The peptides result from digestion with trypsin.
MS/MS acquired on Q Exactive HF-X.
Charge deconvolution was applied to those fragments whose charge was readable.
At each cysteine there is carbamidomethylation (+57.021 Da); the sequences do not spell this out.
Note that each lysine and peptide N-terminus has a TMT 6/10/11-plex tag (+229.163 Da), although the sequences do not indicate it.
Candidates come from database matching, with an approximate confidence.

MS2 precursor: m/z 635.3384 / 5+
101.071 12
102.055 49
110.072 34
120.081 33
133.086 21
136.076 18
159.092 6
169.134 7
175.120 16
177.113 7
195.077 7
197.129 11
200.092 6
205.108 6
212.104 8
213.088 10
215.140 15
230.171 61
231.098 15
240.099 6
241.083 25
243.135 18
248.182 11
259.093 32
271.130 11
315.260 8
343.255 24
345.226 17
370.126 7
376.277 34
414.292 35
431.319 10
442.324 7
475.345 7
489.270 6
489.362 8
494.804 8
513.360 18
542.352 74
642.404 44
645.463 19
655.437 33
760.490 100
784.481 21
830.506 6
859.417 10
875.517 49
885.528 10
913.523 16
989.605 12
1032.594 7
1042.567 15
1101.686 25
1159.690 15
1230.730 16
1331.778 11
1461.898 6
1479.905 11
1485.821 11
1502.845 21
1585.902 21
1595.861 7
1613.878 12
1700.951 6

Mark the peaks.
760.490  y_4
542.352  b_3
230.171  tag ion
875.517  y_5
102.055  E immonium
414.292  b_2
376.277  y_1
655.437  b_4
259.093  internal-EE
241.083  internal-EE-18
1101.686  y_7
343.255  b_1
784.481  b_5
1502.845  y_11
645.463  y_3
243.135  internal-LE
913.523  b_6
1230.730  y_8
231.098  internal-TE
215.140  internal-LE-28
1042.567  b_7
101.071  Q immonium
1613.878  y_12-17
1331.778  y_9
1485.821  y_11-17
885.528  a_6
213.088  internal-TE-18
494.804  y_6^2+
315.260  a_1
489.362  y_2

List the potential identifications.
IAQLEEELEEEQGNTELIN(+0.98)DRLK
Certainty: firm
Other candidates: none